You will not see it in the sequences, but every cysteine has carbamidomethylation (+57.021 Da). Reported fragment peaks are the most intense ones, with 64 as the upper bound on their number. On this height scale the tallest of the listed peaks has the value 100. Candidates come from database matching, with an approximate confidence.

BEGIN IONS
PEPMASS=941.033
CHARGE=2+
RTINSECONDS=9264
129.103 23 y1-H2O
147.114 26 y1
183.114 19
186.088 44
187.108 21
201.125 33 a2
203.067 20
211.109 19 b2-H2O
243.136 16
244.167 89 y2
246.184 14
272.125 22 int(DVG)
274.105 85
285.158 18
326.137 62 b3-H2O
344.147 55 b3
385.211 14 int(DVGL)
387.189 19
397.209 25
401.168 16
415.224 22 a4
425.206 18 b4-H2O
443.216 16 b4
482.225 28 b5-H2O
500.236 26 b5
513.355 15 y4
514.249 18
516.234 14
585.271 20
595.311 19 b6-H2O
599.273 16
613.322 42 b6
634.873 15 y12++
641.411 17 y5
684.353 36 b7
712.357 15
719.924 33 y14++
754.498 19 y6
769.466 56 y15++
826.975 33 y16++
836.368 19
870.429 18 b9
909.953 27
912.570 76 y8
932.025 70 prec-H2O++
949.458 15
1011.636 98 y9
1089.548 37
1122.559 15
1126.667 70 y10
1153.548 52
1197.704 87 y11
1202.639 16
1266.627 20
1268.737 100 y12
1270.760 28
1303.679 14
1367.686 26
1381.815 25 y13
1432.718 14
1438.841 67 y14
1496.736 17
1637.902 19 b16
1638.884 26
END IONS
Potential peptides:
1) EVDVGLAADVGTLQRLPK: very high
Mods: none | Matched intensity: 66% | Backbone bonds with an ion: 14 of 17 | Protein: Delta(3,5)-Delta(2,4)-dienoyl-CoA isomerase, mitochondrial (ECH1, Q13011) | Species: Homo sapiens | Observed mass: 1880.051 Da

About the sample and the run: Source species: Homo sapiens. Protease: trypsin. The fragments were produced by HCD.